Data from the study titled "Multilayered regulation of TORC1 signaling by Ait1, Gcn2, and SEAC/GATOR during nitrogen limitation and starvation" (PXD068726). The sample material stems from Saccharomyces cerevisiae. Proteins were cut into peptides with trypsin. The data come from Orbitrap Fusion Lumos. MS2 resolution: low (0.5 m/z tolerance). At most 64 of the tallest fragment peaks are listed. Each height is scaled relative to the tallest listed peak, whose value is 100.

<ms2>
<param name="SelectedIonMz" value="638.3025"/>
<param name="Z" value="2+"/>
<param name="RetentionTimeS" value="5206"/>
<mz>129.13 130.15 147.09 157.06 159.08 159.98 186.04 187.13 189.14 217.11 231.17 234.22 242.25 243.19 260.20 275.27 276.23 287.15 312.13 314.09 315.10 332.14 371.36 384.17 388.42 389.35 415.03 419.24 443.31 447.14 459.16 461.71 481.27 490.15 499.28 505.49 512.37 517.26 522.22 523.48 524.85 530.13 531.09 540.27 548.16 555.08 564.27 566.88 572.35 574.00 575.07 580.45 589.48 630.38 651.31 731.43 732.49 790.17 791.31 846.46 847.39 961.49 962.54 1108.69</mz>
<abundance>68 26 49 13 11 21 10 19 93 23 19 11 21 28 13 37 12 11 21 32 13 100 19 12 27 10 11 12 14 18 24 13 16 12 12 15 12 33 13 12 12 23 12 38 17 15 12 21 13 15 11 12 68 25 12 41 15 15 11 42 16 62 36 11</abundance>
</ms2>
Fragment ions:
129.13 → y1-H2O
147.09 → y1
217.11 → b2-H3PO4
275.27 → y2
287.15 → a2
332.14 → b3-H3PO4
447.14 → b4-H3PO4
481.27 → y8(2+)
499.28 → y4-H2O
517.26 → y4
548.16 → b5-H3PO4
589.48 → parent-H3PO4(2+)
630.38 → y5
731.43 → y6
732.49 → y6 isotope
846.46 → y7
847.39 → y7 isotope
961.49 → y8
962.54 → y8 isotope
1108.69 → y9
Top hit: S[Phospho]FDDTIELKK - confident, 99%
Molecular formula: C53H87N12O22P
Share of listed intensity explained: 47%
Species: Saccharomyces cerevisiae
Precursor neutral mass: 1274.590 Da
Residues whose order the peaks leave open: E7-L8